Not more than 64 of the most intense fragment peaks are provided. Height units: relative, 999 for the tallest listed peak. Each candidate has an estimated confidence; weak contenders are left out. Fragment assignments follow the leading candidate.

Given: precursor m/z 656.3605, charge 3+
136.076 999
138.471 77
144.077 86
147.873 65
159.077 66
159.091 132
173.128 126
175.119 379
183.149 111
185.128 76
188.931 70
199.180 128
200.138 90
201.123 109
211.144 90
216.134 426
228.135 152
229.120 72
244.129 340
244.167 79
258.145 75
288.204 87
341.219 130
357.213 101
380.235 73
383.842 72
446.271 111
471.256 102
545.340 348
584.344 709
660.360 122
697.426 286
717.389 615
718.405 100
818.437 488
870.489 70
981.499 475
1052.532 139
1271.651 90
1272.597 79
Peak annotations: immonium Y (136.076); int TG (159.077); y1 (175.119); int AL (185.128); int IN-CO (200.138); a2 (216.134); int IN (228.135); b2 (244.129); int VSA (258.145); y2 (288.204); int INL (341.219); b3 (357.213); y4 (446.271); b4 (471.256); y5 (545.340); b5 (584.344); b6 (697.426); y7 (717.389); y8 (818.437); y9 (981.499); y10 (1052.532)
Best candidate: [Carbamidomethyl]-SVINLLFAAYTGDVSALR
Est. probability: 0.70
Neutral mass: 1966.060 Da

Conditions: Species sampled: Homo sapiens. Proteolysis was carried out with trypsin. Fragmentation by HCD; spectra measured on Q Exactive.